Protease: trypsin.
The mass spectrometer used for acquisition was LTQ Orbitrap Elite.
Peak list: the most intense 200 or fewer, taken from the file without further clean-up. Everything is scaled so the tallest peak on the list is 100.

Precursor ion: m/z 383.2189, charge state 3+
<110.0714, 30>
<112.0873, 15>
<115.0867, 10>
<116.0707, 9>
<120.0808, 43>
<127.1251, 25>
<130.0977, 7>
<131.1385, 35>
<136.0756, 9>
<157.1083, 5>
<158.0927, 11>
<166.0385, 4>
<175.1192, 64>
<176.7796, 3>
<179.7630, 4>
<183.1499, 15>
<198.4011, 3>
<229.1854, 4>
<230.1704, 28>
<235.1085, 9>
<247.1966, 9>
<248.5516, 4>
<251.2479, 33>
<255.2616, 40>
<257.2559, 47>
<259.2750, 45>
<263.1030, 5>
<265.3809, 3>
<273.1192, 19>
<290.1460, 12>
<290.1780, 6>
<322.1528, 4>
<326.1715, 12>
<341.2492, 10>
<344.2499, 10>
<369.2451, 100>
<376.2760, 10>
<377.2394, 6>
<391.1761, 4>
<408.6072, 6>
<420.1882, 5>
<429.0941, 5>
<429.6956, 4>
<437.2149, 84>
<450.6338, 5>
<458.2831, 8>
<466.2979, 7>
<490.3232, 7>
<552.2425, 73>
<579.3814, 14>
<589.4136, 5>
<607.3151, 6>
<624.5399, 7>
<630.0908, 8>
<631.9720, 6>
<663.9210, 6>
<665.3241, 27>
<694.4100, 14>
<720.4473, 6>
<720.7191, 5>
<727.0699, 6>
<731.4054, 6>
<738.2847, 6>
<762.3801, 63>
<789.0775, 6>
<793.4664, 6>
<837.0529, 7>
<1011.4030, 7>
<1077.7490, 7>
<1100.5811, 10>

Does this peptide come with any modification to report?
Yes, this peptide has a TMT 6/10/11-plex tag on the N-terminus.

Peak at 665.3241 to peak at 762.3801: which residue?
The separation is 97.0560, consistent with proline (P) at residue mass 97.0528.

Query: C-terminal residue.
Arginine [R].

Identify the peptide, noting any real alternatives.
* (+229.16)-RPLDFDR, probability 0.99

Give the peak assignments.
immonium R-NH3 (112.0873), immonium F (120.0808), tag reporter (127.1251), tag reporter (131.1385), y1-H2O (157.1083), y1-NH3 (158.0927), y1 (175.1192), whole tag (230.1704), DF-CO internal (235.1085), DF internal (263.1030), y2-NH3 (273.1192), y2 (290.1460), PLD internal (326.1715), y3-NH3 (420.1882), y3 (437.2149), b2-NH3 (466.2979), y4 (552.2425), b3-NH3 (579.3814), y5 (665.3241), b4-NH3 (694.4100), y6 (762.3801)

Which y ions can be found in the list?
y1, y2, y3, y4, y5 and y6.

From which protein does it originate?
Protocadherin Fat 4 (MGAL_10B067596, A0A8B6HBU1), residues 189 to 195; the same sequence is also encoded elsewhere (other genes: 1).